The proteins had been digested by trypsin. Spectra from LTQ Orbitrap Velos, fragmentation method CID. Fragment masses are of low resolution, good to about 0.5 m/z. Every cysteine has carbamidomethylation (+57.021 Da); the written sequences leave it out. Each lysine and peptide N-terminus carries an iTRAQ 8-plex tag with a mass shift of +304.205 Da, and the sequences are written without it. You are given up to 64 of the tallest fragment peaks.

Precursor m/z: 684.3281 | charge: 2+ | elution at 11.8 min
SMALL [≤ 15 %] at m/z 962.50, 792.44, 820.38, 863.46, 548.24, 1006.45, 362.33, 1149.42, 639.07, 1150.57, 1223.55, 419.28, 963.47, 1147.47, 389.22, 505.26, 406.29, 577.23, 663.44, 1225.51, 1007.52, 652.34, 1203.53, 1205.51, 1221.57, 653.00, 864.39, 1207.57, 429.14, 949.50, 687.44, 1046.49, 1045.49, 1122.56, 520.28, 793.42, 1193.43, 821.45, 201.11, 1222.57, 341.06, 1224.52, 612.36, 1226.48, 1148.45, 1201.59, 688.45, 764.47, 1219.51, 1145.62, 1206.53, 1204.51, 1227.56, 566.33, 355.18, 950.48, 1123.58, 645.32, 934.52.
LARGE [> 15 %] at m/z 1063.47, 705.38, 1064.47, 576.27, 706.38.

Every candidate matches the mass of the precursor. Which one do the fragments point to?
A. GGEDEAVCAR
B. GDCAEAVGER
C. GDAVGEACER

A = GGEDEAVCAR. The b and y ion matches total 16 for A, 5 for B and 6 for C.

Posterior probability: 0.99
Fragment ions:
362.33 → b1
389.22 → y3-NH3
406.29 → y3
419.28 → b2
505.26 → y4
520.28 → a3
548.24 → b3
576.27 → y5
577.23 → y5 iso1
645.32 → b4-H2O
663.44 → b4
687.44 → y6-H2O
705.38 → y6
706.38 → y6 iso1
792.44 → b5
793.42 → b5 iso1
820.38 → y7
821.45 → y7 iso1
863.46 → b6
864.39 → b6 iso1
934.52 → a7
949.50 → y8
950.48 → y8 iso1
962.50 → b7
963.47 → b7 iso1
1006.45 → y9
1007.52 → y9 iso1
1122.56 → b8
1123.58 → b8 iso1